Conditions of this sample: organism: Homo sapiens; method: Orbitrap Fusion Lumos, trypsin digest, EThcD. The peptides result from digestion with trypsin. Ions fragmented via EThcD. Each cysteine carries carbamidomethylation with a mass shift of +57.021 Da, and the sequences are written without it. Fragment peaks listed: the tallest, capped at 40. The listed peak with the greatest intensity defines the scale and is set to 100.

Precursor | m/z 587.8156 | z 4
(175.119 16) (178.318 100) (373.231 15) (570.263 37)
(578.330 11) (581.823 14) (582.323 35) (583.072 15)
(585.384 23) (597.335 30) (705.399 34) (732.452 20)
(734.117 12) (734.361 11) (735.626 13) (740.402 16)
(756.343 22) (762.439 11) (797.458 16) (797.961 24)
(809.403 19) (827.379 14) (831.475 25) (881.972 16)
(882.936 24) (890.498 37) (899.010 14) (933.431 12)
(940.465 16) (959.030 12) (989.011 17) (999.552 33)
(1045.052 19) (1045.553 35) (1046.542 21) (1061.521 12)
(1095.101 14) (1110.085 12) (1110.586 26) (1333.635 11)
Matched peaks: z3 +NKK (373.231), z5 +IV (585.384), z6 +F (732.452), z13^2 (705.399), z15^2 +AL (797.458), z16^2 +W (890.498), z17^2 +H (959.030), z19^2 +DG (1045.052), c5 (570.263), c6 +W (756.343), c7 +A (827.379), c8 +L (940.465), c15^2 (809.403), c16^2 +F (882.936), c18^2 +IV (989.011), c20^2 +NK (1110.085), z15^2 13C (797.961), z19^2 13C (1045.553), c20^2 13C (1110.586)
Leading candidate: DKDGHWALAYTGTIAFIVNKK
Match confidence: 99%
Chemical formula: C109H166N28O30
Intensity explained: 49%
Backbone bonds with an ion: 10 of 20
Observed mass: 2347.233 Da